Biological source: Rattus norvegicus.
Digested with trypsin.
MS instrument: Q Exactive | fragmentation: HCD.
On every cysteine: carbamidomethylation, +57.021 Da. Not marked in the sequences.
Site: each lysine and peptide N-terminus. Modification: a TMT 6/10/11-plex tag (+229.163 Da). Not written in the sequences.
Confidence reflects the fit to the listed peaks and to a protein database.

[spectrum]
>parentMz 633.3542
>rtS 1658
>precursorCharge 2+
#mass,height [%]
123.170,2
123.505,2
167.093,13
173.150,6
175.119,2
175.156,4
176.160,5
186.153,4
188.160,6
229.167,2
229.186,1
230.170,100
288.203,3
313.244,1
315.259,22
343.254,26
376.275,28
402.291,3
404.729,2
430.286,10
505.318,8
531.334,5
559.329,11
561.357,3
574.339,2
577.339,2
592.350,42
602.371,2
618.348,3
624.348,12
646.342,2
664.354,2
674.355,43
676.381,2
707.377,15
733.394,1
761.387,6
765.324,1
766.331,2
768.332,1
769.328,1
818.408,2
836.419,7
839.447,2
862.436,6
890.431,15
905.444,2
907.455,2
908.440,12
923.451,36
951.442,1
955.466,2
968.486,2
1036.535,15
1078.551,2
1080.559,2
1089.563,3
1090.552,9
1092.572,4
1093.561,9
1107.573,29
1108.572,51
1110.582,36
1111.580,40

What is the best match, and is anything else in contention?
LSEDSEK
Estimated probability: 0.99

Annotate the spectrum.
376.275 y1 | 505.318 y2 | 592.350 y3 | 707.377 y4 | 836.419 y5 | 923.451 y6 | 343.254 b1 | 430.286 b2 | 559.329 b3 | 674.355 b4 | 761.387 b5 | 890.431 b6 | 574.339 y3-H2O | 818.408 y5-H2O | 905.444 y6-H2O | 315.259 a1 | 402.291 a2 | 531.334 a3 | 733.394 a5 | 862.436 a6 | 624.348 parent-H2O 2+ | 230.170 cleaved tag

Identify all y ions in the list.
y1, y2, y3, y4, y5 and y6.

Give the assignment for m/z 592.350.
The peak at m/z 592.350 belongs to y3, i.e. the last 3 residues (SEK), charge 1+.